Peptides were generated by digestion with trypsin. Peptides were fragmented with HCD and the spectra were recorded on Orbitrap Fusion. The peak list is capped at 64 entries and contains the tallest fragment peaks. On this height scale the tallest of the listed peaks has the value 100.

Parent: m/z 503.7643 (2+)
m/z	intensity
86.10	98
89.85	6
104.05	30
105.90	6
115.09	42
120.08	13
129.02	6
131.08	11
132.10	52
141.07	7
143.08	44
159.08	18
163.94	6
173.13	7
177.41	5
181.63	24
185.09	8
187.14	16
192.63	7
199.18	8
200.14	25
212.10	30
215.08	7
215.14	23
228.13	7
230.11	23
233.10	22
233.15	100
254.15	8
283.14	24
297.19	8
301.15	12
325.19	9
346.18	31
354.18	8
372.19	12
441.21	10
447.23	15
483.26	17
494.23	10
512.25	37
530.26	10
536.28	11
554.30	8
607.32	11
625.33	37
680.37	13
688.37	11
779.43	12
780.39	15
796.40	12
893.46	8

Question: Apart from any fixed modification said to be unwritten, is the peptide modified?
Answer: None.

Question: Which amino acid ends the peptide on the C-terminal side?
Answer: Leucine or isoleucine, symbol L/I.

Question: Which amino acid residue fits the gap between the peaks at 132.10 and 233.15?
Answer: The gap comes to 101.05. The residue that fits is threonine (T), residue mass 101.05.

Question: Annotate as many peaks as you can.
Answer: 86.10 is immonium L/I; 104.05 is immonium M; 115.09 is a2+; 131.08 is internal AS-CO; 132.10 is y1+; 141.07 is internal AS-H2O; 143.08 is b2+; 159.08 is internal AS; 212.10 is b3-H2O+; 215.08 is internal MT-H2O; 215.14 is y2-H2O+; 230.11 is b3+; 233.10 is internal MT; 233.15 is y2+; 283.14 is b4-H2O+; 301.15 is b4+; 346.18 is y3-H2O+; 354.18 is b5-H2O+; 372.19 is b5+; 512.25 is b7-H2O+; 530.26 is b7+; 625.33 is b8-H2O+; 688.37 is y7-H2O+

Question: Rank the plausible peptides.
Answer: AASAAGTIMTL, firm, 99%

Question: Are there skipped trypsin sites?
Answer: No missed sites.

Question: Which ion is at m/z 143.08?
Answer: mz=143.08; ion=b2+; description=the first 2 residues (AA), charge 1+

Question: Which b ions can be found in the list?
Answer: b2, b3, b4, b5 and b7.